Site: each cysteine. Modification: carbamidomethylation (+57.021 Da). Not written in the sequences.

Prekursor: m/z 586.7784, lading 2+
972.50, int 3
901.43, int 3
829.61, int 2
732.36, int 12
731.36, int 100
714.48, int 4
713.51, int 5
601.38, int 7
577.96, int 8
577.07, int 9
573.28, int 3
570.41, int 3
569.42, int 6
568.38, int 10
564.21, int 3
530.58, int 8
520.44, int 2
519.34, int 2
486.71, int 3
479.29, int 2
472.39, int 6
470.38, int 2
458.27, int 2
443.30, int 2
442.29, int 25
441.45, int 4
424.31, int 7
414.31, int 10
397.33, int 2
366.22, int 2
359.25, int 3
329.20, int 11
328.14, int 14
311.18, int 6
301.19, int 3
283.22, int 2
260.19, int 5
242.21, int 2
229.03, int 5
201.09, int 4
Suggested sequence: ISAGIPDDDNR
Certainty: high
PTMs: none
Theoretical neutral mass: 1171.5469 Da
Mass error: -4.0 ppm
Matched intensity: 60%
From protein: Sulfite reductase [NADPH] hemoprotein beta-component (cysI, O32213)
Position in protein: 38-48
Measured neutral mass: 1171.542 Da
Residues whose order the peaks leave open: P6-R11
Fragment ions:
  201.09 b2
  301.19 a4
  311.18 b4-H2O
  329.20 b4
  424.31 b5-H2O
  442.29 b5
  443.30 b5 iso1
  486.71 y9 2+
  530.58 y10 2+
  731.36 y6
  732.36 y6 iso1
  901.43 y8
  972.50 y9

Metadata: The sample material stems from Bacillus subtilis subsp. subtilis str. 168. Conditions of this sample: strain: 168 trp+; material: cells (intracellular proteins); extract: Arg-C digest; method: LTQ Orbitrap Elite, CID. The experiment used CID for fragmentation. Fragment tolerance: 0.5 m/z.